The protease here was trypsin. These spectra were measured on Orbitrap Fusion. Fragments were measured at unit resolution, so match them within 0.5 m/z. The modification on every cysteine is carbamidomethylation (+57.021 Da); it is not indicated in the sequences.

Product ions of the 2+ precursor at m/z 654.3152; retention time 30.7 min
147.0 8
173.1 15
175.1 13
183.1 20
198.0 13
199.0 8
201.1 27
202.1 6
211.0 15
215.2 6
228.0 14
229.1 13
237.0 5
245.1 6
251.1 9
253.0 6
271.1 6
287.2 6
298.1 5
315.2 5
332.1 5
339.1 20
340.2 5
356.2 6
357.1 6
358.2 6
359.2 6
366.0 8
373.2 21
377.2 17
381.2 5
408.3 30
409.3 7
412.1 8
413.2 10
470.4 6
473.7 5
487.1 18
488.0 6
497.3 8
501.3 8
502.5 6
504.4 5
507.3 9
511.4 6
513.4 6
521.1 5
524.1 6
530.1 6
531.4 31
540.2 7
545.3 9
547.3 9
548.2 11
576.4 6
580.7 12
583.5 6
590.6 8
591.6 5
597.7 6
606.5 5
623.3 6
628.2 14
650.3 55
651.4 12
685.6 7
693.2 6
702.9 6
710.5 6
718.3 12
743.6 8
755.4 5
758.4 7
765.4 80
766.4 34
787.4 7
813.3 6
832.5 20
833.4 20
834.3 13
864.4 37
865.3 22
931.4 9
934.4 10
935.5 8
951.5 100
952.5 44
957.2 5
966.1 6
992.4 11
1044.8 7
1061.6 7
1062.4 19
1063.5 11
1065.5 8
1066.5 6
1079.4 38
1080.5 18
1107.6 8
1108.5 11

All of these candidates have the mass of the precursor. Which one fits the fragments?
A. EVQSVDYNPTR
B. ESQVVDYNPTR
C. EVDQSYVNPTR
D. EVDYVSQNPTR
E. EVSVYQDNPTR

Option A. Matches (b and y ions) = 12 for A, 7 for B, 7 for C, 10 for D and 9 for E.

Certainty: very high
Annotated peaks: 175.1 (y1+) | 201.1 (a2+) | 211.0 (b2-H2O+) | 229.1 (b2+) | 339.1 (b3-H2O+) | 356.2 (y3-NH3+) | 357.1 (b3+) | 373.2 (y3+) | 487.1 (y4+) | 488.0 (y4+ 13C) | 531.4 (y9-H2O++) | 540.2 (y9++) | 650.3 (y5+) | 651.4 (y5+ 13C) | 765.4 (y6+) | 766.4 (y6+ 13C) | 864.4 (y7+) | 865.3 (y7+ 13C) | 934.4 (y8-NH3+) | 951.5 (y8+) | 952.5 (y8+ 13C) | 1079.4 (y9+) | 1080.5 (y9+ 13C)